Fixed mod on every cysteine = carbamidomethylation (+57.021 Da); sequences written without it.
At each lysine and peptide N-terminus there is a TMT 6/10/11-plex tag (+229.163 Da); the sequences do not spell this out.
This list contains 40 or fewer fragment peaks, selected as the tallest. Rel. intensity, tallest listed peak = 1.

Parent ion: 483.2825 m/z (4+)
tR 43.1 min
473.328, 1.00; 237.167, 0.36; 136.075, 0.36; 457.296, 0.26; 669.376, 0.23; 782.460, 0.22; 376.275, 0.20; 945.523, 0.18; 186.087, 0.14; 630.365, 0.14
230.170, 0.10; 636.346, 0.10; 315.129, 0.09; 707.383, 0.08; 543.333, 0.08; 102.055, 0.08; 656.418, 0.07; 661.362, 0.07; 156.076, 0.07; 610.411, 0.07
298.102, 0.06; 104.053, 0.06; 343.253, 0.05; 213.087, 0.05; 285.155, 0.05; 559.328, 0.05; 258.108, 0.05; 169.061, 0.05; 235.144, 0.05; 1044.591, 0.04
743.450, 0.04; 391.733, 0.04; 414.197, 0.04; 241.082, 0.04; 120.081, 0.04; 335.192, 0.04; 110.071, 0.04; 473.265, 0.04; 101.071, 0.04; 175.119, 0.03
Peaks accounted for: 101.071 -> imm(Q), 102.055 -> imm(E), 136.075 -> imm(Y), 186.087 -> internal GQ, 213.087 -> internal PD, 230.170 -> whole tag, 237.167 -> y2++, 258.108 -> internal QE, 285.155 -> internal VGQ, 315.129 -> internal GQE, 343.253 -> b1, 376.275 -> y1, 414.197 -> internal VGQE, 457.296 -> b2, 473.328 -> y2, 669.376 -> b4, 782.460 -> b5, 945.523 -> b6, 1044.591 -> b7
Match: LNPDLYVGQEVPK
Probability: 0.99
Modifications: only the fixed ones
Chemical formula: C83[13C]8H146N18[15N]2O25
Monoisotopic mass: 1929.0977 Da
Mass error: +1.6 ppm
Explained intensity: 74%
From protein: HlyD family efflux transporter periplasmic adaptor subunit (DQK91_13225, A0A6P1ZES9)
Protein positions: 264-276
Observed mass: 1929.101 Da
Residues the ladder does not order: P3-D4, G8-V11
Likely interfering peptide: LSEALAGLQYR/3 at m/z 483.95, with 175.119 -> y1, 559.328 -> b3, 630.365 -> b4, 636.346 -> y5, 707.383 -> y6, 743.450 -> b5

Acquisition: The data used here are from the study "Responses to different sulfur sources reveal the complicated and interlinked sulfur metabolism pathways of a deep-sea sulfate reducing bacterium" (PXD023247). The specimen is from Oceanidesulfovibrio marinus. Experimental condition: run type: fraction series; strain: CS1; material: cells. Peptides were generated by digestion with trypsin. The fragmentation method was HCD, and the measurements were made on Q Exactive Plus.